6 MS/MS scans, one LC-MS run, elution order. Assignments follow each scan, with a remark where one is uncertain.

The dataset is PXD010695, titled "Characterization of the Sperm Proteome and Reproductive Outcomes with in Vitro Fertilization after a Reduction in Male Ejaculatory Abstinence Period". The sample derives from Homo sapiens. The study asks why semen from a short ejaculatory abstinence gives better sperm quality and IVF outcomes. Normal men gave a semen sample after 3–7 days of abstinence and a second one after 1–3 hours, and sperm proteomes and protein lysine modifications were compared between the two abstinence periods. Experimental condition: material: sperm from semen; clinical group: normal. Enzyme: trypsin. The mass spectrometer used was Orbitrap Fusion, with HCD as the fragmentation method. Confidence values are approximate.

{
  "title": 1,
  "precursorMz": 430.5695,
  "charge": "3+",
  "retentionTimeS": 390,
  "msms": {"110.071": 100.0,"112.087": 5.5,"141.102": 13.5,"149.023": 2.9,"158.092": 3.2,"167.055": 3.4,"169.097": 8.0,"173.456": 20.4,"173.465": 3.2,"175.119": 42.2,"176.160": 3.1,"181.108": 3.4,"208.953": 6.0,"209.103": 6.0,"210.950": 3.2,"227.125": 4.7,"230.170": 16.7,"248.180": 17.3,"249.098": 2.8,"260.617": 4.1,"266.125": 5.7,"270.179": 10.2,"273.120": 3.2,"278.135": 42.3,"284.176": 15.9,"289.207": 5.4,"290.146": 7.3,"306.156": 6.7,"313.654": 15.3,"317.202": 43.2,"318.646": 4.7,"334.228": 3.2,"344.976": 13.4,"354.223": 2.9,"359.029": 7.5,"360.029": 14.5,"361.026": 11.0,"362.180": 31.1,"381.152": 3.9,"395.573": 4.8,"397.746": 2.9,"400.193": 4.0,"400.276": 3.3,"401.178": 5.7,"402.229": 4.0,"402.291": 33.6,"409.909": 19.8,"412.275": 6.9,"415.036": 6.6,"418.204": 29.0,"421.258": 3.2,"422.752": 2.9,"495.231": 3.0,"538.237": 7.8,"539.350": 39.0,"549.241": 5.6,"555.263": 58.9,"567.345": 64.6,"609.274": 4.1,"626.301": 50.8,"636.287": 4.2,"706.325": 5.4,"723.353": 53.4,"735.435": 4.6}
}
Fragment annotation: 175.12 = y1 | 290.15 = y2 | 418.20 = y3 | 555.26 = y4 | 278.14 = y4++ | 626.30 = y5 | 313.65 = y5++ | 723.35 = y6 | 362.18 = y6++ | 317.20 = b1 | 567.35 = b3 | 284.18 = b3++ | 735.44 = b5 | 158.09 = y1-NH3 | 273.12 = y2-NH3 | 400.19 = y3-H2O | 401.18 = y3-NH3 | 538.24 = y4-NH3 | 609.27 = y5-NH3 | 706.33 = y6-NH3 | 412.28 = b2-H2O | 289.21 = a1 | 402.29 = a2 | 539.35 = a3 | 141.10 = internal PA-CO | 169.10 = internal PA | 181.11 = internal AH-CO | 209.10 = internal AH | 266.13 = internal HQ | 306.16 = internal HPA | 381.15 = internal HQD | 549.24 = internal PAHQD | 110.07 = imm(H) | 112.09 = imm(R-NH3) | 230.17 = cleaved tag
Proposed peptide: [TMT6plex]-SLHPAHQDR
Certainty: 99%
Modifications: a TMT 6/10/11-plex tag on the N-terminus
Bonds covered: 7 of 8
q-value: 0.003
Observed mass: 1288.687 Da

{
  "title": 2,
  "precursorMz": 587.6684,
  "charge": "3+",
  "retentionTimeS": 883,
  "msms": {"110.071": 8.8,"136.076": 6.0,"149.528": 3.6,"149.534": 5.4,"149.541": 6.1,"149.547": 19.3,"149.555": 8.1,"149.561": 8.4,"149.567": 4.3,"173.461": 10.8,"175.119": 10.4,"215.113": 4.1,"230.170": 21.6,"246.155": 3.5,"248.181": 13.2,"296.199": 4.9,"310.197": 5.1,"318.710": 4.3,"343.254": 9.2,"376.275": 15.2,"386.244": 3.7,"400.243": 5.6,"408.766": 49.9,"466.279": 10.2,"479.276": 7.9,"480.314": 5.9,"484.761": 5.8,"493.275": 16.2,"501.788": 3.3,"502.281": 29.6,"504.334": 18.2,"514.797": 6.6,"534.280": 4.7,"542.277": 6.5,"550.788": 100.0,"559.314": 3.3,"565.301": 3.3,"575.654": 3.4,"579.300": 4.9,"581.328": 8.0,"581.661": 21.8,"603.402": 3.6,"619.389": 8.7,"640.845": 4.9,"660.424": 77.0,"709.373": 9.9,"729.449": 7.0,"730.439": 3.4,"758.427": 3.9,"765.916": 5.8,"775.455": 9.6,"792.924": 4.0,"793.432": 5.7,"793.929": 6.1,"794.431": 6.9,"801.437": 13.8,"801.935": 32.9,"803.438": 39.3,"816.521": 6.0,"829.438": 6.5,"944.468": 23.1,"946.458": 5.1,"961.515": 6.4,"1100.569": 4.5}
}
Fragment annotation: 376.28 = y1 | 504.33 = y2 | 603.40 = y3 | 660.42 = y4 | 775.46 = y5 | 961.52 = y7 | 318.71 = b3++ | 400.24 = b4++ | 493.28 = b6++ | 1100.57 = b7 | 550.79 = b7++ | 579.30 = b8++ | 758.43 = y5-NH3 | 619.39 = b3-NH3 | 310.20 = b3-NH3++ | 484.76 = b6-NH3++ | 542.28 = b7-NH3++ | 581.33 = prec-H2O+++ | 581.66 = prec-NH3+++ | 110.07 = imm(H) | 136.08 = imm(Y) | 230.17 = cleaved tag
Proposed peptide: [TMT6plex]-RLHYGEN[Deamidated]GVQK[TMT6plex] via the M+1 peak
Certainty: 90%
Modifications: a TMT 6/10/11-plex tag on the N-terminus, deamidation on N7 and a TMT 6/10/11-plex tag on K11
Bonds covered: 7 of 10
Observed mass: 1759.983 Da (M+1 peak)

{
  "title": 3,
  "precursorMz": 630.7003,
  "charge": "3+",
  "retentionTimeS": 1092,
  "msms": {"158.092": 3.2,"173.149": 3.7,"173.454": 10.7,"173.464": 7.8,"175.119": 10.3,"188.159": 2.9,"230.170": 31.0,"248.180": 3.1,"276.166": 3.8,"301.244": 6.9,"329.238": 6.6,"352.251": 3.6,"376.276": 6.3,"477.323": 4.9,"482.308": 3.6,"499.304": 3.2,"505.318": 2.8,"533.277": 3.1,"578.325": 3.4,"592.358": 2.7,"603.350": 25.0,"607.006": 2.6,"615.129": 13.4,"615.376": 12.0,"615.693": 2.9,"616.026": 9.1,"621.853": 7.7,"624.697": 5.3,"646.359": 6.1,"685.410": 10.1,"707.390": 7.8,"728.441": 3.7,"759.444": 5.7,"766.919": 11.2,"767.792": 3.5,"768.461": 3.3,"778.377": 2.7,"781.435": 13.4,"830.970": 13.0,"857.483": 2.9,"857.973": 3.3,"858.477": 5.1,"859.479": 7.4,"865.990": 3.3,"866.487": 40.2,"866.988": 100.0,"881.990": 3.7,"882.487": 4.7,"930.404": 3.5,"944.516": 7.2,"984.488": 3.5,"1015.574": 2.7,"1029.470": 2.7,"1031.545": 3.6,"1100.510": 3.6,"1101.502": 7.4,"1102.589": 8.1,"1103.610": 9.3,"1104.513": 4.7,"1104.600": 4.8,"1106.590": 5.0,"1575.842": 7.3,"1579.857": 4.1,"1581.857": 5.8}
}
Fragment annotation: 376.28 = y1 | 477.32 = y2 | 592.36 = y6++ | 781.44 = y9++ | 329.24 = b1 | 707.39 = b4 | 646.36 = y4-NH3 | 301.24 = a1 | 624.70 = prec-H2O+++ | 230.17 = cleaved tag
Proposed peptide: [TMT6plex]-VQVEYK[TMT6plex]GETK[TMT6plex] with a sodium ion in place of a proton (+21.982 Da); the site is not settled
Certainty: 40%
Observed mass: 1889.079 Da

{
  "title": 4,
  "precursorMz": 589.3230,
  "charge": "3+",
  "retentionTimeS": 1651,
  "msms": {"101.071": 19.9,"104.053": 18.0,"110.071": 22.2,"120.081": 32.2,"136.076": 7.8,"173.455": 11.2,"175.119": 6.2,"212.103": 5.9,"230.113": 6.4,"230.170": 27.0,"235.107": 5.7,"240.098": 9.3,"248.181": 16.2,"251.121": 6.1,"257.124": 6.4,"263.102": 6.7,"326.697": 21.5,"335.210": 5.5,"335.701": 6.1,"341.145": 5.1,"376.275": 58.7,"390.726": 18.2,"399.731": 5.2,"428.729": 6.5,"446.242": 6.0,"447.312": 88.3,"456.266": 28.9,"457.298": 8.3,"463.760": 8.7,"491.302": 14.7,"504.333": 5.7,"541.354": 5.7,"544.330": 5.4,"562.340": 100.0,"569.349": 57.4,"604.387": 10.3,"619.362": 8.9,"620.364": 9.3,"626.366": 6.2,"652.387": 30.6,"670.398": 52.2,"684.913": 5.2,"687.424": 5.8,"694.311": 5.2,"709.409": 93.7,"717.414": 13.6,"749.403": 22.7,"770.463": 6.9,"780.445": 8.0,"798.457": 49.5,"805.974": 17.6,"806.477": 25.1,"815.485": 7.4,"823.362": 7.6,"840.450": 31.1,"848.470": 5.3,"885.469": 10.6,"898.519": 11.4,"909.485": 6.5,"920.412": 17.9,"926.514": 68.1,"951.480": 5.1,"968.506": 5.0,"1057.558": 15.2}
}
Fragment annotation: 376.28 = y1 | 447.31 = y2 | 562.34 = y3 | 709.41 = y4 | 840.45 = y5 | 968.51 = y6 | 456.27 = b2 | 569.35 = b3 | 670.40 = b4 | 798.46 = b5 | 926.51 = b6 | 1057.56 = b7 | 544.33 = y3-H2O | 951.48 = y6-NH3 | 652.39 = b4-H2O | 780.45 = b5-H2O | 909.49 = b6-NH3 | 541.35 = a3 | 770.46 = a5 | 898.52 = a6 | 212.10 = internal TQ-H2O | 230.11 = internal TQ | 235.11 = internal FD-CO | 257.12 = internal QQ | 263.10 = internal FD | 101.07 = imm(Q) | 104.05 = imm(M) | 120.08 = imm(F) | 230.17 = cleaved tag
Proposed peptide: [TMT6plex]-PELTQQMFDAK[TMT6plex]
Certainty: 99%
Modifications: a TMT 6/10/11-plex tag on the N-terminus and a TMT 6/10/11-plex tag on K11
Bonds covered: 9 of 10
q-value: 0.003
Observed mass: 1764.947 Da

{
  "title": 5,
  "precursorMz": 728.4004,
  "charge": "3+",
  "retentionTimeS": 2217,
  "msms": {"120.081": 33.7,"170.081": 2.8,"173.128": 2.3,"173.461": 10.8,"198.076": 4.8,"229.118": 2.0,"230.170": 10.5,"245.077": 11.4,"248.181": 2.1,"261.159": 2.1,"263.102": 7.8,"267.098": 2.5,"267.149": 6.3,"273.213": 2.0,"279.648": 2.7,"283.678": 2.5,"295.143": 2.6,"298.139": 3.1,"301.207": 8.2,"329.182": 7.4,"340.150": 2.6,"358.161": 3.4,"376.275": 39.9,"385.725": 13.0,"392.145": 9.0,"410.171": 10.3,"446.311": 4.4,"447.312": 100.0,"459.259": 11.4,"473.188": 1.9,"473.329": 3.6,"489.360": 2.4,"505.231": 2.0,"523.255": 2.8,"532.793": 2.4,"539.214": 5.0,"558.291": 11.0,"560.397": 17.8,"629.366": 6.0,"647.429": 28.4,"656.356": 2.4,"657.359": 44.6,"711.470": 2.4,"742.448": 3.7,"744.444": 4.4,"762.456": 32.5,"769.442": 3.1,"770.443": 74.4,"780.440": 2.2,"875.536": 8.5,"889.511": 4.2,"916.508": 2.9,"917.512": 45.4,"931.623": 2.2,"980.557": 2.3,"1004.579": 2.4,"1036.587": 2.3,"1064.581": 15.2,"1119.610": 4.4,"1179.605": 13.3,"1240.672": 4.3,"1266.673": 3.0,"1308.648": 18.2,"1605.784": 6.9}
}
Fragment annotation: 376.28 = y1 | 447.31 = y2 | 560.40 = y3 | 647.43 = y4 | 762.46 = y5 | 875.54 = y6 | 1004.58 = y7 | 1119.61 = y8 | 1266.67 = y9 | 301.21 = b1 | 558.29 = b3 | 657.36 = b4 | 770.44 = b5 | 917.51 = b6 | 1064.58 = b7 | 1179.61 = b8 | 1308.65 = b9 | 744.44 = y5-H2O | 1605.78 = b12-H2O | 273.21 = a1 | 629.37 = a4 | 742.45 = a5 | 889.51 = a6 | 1036.59 = a7 | 229.12 = internal LD | 245.08 = internal DE | 261.16 = internal LF | 263.10 = internal FD | 267.15 = internal FF-CO | 295.14 = internal FF | 340.15 = internal DEL-H2O | 358.16 = internal DEL | 392.15 = internal FDE | 410.17 = internal FFD | 473.19 = internal DELD | 505.23 = internal FDEL | 523.26 = internal LFFD | 539.21 = internal FFDE | 120.08 = imm(F) | 230.17 = cleaved tag
Proposed peptide: [TMT6plex]-APC[Carbamidomethyl]VLFFDELDSIAK[TMT6plex]
Certainty: 99%
Modifications: a TMT 6/10/11-plex tag on the N-terminus, carbamidomethylation on C3 and a TMT 6/10/11-plex tag on K15
Bonds covered: 13 of 14
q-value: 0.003
Observed mass: 2182.179 Da

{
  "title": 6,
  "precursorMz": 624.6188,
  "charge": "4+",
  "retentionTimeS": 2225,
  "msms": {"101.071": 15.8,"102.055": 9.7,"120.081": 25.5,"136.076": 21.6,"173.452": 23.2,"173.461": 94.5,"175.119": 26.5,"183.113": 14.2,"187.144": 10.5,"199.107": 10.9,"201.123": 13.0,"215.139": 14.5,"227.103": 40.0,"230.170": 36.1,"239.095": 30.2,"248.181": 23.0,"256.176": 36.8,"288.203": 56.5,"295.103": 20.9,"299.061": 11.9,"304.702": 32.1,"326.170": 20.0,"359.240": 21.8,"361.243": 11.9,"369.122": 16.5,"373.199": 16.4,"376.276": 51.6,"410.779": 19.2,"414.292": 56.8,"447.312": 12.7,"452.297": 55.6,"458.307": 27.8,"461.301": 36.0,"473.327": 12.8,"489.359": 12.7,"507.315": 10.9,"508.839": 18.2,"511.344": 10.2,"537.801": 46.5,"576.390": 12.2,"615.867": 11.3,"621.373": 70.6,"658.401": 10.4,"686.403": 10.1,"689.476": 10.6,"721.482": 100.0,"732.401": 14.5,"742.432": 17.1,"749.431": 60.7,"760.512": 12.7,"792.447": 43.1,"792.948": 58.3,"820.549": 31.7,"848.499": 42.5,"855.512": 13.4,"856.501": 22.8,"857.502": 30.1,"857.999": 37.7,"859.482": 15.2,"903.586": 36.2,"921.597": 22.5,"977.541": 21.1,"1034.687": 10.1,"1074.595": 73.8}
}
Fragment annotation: 175.12 = y1 | 288.20 = y2 | 359.24 = y3 | 458.31 = y4 | 621.37 = y5 | 749.43 = y6 | 848.50 = y7 | 977.54 = y8 | 1074.60 = y9 | 537.80 = y9++ | 414.29 = b2 | 511.34 = b3 | 721.48 = b5 | 820.55 = b6 | 921.60 = b7 | 1034.69 = b8 | 732.40 = y6-NH3 | 903.59 = b7-H2O | 183.11 = internal VT-H2O | 187.14 = internal TL-CO | 199.11 = internal EP-CO | 201.12 = internal VT | 215.14 = internal TL | 227.10 = internal EP | 326.17 = internal PEV | 101.07 = imm(Q) | 102.06 = imm(E) | 136.08 = imm(Y) | 230.17 = cleaved tag
Proposed peptide: [TMT6plex]-LAPPLVTLLSGEPEVQYVALR via the M+1 peak
Certainty: 99%
Modifications: a TMT 6/10/11-plex tag on the N-terminus
Bonds covered: 15 of 20
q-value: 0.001
Observed mass: 2494.446 Da (M+1 peak)